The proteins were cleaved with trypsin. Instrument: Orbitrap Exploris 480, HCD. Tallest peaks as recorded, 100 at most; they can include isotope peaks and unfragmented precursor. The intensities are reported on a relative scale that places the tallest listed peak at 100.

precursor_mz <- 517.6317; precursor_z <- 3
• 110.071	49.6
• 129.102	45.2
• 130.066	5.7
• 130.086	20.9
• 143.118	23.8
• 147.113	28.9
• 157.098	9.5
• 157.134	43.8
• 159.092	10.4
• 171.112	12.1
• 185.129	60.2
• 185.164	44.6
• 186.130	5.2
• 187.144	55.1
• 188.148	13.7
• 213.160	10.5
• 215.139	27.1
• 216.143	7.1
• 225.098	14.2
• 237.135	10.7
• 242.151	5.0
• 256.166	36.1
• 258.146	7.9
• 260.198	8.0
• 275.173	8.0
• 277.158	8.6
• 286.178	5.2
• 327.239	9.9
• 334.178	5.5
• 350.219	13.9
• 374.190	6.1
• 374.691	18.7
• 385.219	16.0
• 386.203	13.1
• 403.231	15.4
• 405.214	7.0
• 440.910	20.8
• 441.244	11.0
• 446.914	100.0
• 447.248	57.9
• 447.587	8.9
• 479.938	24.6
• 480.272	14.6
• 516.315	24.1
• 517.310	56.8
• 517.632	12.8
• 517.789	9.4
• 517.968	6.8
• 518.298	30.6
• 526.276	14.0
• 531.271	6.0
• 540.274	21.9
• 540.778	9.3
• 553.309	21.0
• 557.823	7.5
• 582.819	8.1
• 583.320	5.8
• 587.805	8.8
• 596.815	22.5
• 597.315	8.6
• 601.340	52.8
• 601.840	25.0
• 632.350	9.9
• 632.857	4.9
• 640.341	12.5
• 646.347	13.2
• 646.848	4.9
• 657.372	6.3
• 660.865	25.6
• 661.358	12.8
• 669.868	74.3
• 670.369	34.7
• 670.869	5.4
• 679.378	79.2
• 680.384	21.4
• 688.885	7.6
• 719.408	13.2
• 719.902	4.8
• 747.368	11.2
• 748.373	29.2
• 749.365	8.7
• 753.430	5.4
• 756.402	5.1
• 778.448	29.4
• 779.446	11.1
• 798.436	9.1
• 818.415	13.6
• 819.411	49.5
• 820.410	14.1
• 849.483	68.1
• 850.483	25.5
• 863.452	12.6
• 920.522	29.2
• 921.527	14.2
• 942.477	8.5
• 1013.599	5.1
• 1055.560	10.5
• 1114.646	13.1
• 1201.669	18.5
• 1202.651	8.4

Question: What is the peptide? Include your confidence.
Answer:
1) IVHSTTVRPNWLK | 99%

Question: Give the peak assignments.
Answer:
110.071  immonium H
129.102  y1-H2O
130.086  y1-NH3
147.113  y1
159.092  immonium W
185.164  a2
213.160  b2
260.198  y2
350.219  b3
446.914  y11 3+
447.248  y11 3+ isotope
447.587  y11 3+ 2nd isotope
479.938  y12 3+
480.272  y12 3+ isotope
517.632  p 3+
517.968  p 3+ isotope
553.309  b10 2+
557.823  y9 2+
601.340  y10 2+
601.840  y10 2+ isotope
640.341  y5-NH3
646.347  b11 2+
646.848  b11 2+ isotope
657.372  y5
660.865  y11-H2O 2+
661.358  y11-NH3 2+
669.868  y11 2+
670.369  y11 2+ isotope
670.869  y11 2+ 2nd isotope
719.408  y12 2+
1013.599  y8
1114.646  y9
1201.669  y10
Apparently also in the isolation window: LAAVYIQQK/2 at m/z 517.31, with b2 185.129, b3 256.166, y2 275.173, y3 403.231, y4 516.315, b5 518.298, y5 679.378, y6 778.448, y7 849.483, y8 920.522